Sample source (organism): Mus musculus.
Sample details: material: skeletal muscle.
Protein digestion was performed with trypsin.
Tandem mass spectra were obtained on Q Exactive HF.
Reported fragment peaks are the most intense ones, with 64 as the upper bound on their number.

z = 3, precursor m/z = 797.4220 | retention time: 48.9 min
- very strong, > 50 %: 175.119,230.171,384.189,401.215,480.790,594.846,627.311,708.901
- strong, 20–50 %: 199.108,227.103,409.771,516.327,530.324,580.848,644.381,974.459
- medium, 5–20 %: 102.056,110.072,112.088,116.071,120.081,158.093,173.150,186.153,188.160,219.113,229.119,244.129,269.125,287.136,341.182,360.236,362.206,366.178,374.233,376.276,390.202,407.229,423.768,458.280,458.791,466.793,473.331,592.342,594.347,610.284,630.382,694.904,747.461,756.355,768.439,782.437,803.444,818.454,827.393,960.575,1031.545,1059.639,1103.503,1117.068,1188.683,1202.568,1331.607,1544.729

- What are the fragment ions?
  175.12  y1 +R
401.22  y3 +PE
627.31  y5 +PE
756.36  y6 +E
827.39  y7 +A
974.46  y8 +F
1103.50  y9 +E
1202.57  y10 +V
1331.61  y11 +E
1544.73  y13 +NV
390.20  b1 +(+229.16)-C(+57.02)
747.46  b2 +K(+229.16)
374.23  b2^2+
423.77  b3^2+ +V
960.58  b4 +N
480.79  b4^2+
1059.64  b5 +V
530.32  b5^2+
1188.68  b6 +E
594.85  b6^2+
644.38  b7^2+ +V
708.90  b8^2+ +E
782.44  b9^2+ +F
158.09  y1-NH3
287.14  y2-NH3
384.19  y3-NH3
610.28  y5-NH3
362.21  a1
199.11  internal EP-CO
219.11  internal FA
227.10  internal EP
229.12  internal VE
102.06  immonium E
112.09  immonium R-NH3
120.08  immonium F
230.17  intact tag

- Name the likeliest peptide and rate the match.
    (+229.16)-C(+57.02)K(+229.16)VNVEVEFAEPEPER	secure

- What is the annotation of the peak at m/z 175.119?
  What appears at m/z 175.119 is y1, namely the last residue (R), charge 1+.

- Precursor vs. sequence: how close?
  Compared with the calculated m/z (797.4191), the error amounts to +3.7 ppm.

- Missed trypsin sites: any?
  Missed after K2; count 1.

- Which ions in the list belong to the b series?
  b1, b2, b3, b4, b5, b6, b7, b8 and b9.